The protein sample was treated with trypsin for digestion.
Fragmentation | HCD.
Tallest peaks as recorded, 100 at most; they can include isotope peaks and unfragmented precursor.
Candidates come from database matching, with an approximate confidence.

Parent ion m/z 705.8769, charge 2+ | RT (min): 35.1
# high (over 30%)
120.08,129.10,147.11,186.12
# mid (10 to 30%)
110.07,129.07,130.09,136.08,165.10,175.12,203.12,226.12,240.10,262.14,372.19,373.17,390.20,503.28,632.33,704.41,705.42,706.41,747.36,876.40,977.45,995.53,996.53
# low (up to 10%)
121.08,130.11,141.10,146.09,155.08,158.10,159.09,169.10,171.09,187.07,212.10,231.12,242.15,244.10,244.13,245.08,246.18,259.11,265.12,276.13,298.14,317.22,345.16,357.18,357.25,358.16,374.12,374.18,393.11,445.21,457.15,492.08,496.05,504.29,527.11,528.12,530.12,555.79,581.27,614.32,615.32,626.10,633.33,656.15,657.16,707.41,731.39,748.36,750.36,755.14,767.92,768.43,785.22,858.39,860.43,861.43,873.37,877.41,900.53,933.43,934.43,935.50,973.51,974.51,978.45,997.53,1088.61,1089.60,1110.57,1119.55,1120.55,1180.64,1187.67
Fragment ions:
147.11,y_1+ +K
246.18,y_2+ +V
317.22,y_3+ +A
995.53,y_9+
1180.64,y_11+ +GK
231.12,b_2+ +MV
860.43,b_8+
129.10,y_1-H2O+
130.09,y_1-NH3+
203.12,a_2+
298.14,int. PAE
445.21,int. PAEF
120.08,immonium F
121.08,immonium F isotope
130.11,y_1-H2O+ isotope
861.43,b_8+ isotope
996.53,y_9+ isotope
997.53,y_9+ 2nd isotope
Sequences that fit:
1. MVGKPAEFSFAVK [0.99]
Formula: C66H103N15O17S | Calculated monoisotopic mass: 1409.7377 Da | Precursor mass error: +1.1 ppm | Intensity explained: 32% | Order not fixed by the main ion series: M1-V2, G3-K4, P5-F8, S9-F10